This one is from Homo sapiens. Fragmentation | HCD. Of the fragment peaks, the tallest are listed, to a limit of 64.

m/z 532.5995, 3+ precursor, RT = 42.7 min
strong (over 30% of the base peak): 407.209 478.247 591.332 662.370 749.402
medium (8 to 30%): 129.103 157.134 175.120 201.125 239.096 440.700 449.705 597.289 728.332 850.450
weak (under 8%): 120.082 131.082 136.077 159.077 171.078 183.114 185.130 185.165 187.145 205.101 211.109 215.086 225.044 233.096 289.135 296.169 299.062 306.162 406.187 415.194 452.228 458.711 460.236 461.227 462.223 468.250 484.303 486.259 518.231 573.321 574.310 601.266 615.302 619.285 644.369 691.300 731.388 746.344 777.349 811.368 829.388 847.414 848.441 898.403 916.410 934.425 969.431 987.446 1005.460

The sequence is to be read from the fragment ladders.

The neutral mass calculated from the precursor m/z 532.5995 and charge 3+ is 1594.777 Da.

Here is the y series, read from the C-terminus and starting from water plus a proton (19.018):
y1 175.120: +156.102 = R
y2 306.162: +131.042 = M
y3 407.209: +101.047 = T
y4 478.247: +71.038 = A
y5 591.332: +113.085 = L/I
y6 662.370: +71.038 = A
y7 749.402: +87.032 = S
y8 850.450: +101.048 = T
Remainder from the last y ion to MH+: 745.33 = a gap that this step does not resolve

The b series goes from the N-terminus, and its starting value is a proton (1.007):
b ion 486.259: +485.252 = a gap that this step does not resolve
b ion 615.302: +129.043 = E
b ion 746.344: +131.042 = M
b ion 934.425: +188.081 = a gap consistent with G + M, or S + T
b ion 1005.460: +71.035 = A

These steps get as far as {485.252}EMTSALATMR, leaving the gaps open. L is written for L/I.

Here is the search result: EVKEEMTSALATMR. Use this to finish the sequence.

EVKE accounts for the 485.252 gap (calc. 485.249).
Calculated mass 1594.769 Da; observed 1594.777 Da.

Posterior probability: 99%
Peak labels:
ion	m/z
int SA-CO	131.082
int AL-CO	157.134
int SA	159.077
y1	175.120
int AL	185.130
a2	201.125
int MT-CO	205.101
b2-H2O	211.109
int MT-H2O	215.086
int MT	233.096
y2-NH3	289.135
y5++	296.169
y2	306.162
y3	407.209
b7-H2O++	415.194
b8-H2O++	458.711
y4-H2O	460.236
b4-H2O	468.250
y4	478.247
b4	486.259
int KEEM	518.231
y5-H2O	573.321
y5-NH3	574.310
y5	591.332
b5-H2O	597.289
b5	615.302
y6	662.370
b6-H2O	728.332
y7-H2O	731.388
b6	746.344
y7	749.402
b7-H2O	829.388
y8	850.450
b8-H2O	916.410
b8	934.425
b9-H2O	987.446
b9	1005.460